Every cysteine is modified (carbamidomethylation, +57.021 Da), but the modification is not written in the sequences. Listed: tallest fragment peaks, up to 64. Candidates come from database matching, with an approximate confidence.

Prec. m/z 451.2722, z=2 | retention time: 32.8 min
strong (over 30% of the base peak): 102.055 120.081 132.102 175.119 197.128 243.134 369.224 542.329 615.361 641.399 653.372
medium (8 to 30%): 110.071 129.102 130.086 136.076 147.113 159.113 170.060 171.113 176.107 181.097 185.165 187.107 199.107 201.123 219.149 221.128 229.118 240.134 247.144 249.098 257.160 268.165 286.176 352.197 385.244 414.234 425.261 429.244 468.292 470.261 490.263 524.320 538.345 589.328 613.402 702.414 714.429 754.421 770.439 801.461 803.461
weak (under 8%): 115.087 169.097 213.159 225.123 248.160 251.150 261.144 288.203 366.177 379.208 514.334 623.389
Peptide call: KQTALVEL (confident, 99%)
Modifications: none
Calculated monoisotopic mass: 900.5280 Da
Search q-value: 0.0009
Precursor neutral mass: 900.530 Da
Termini: one end was not made by the enzyme
Residues whose order the peaks leave open: K1-Q2, T3-A4
Assignments: 102.055 [E immonium], 132.102 [y1], 240.134 [b2-NH3], 243.134 [y2-H2O], 257.160 [b2], 261.144 [y2], 268.165 [int(TAL-H2O)], 286.176 [int(TAL)], 385.244 [int(TALV)], 414.234 [int(QTAL)], 429.244 [b4], 514.334 [a5], 524.320 [b5-H2O], 542.329 [b5], 613.402 [a6], 623.389 [b6-H2O], 641.399 [b6], 770.439 [b7]

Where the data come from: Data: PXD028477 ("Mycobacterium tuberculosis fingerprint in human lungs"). The study's record names Homo sapiens and Mycobacterium tuberculosis H37Rv. Sample conditions: material: exhaled breath condensate; extract: total protein, trypsin digest. Cleaved with trypsin. Note that the instrument was Q Exactive HF-X.